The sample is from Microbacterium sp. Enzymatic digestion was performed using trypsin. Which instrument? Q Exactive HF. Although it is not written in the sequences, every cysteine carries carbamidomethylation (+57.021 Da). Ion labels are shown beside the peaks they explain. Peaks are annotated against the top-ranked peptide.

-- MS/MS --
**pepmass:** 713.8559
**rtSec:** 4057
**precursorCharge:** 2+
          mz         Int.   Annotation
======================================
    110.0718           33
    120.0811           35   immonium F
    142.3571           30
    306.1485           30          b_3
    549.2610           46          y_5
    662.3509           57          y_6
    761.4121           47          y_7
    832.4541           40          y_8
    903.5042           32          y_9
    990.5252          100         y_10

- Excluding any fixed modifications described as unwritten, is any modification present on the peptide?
  No, nothing to report.

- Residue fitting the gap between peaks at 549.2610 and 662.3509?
  Here the gap is 113.0899, a match for leucine or isoleucine (L/I) with its residue mass of 113.0841.

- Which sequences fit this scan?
  FGTMSAAVIASESR
Confidence in the match: firm

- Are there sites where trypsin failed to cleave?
  No missed cleavages.

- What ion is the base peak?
  m/z 990.5252 is y_10: the last 10 residues (SAAVIASESR), charge 1+.

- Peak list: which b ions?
  b3.